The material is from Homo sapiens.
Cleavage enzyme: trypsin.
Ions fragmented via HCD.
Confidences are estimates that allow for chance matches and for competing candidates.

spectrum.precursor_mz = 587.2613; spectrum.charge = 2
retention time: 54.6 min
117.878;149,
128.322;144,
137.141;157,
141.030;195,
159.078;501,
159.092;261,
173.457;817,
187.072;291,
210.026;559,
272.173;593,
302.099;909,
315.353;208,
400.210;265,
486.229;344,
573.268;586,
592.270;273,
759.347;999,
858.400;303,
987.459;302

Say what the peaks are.
486.23 -> y4 | 573.27 -> y5 | 759.35 -> y6 | 987.46 -> y8 | 187.07 -> b2 | 302.10 -> b3 | 159.08 -> a2 | 159.09 -> immonium W

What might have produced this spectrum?
DADLWSSHDK (firm, 99%)

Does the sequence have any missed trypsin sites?
There are none.

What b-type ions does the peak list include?
b2 and b3.

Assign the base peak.
m/z 759.347, ion y6, the last 6 residues (WSSHDK), charge 1+.

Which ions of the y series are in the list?
y4, y5, y6 and y8.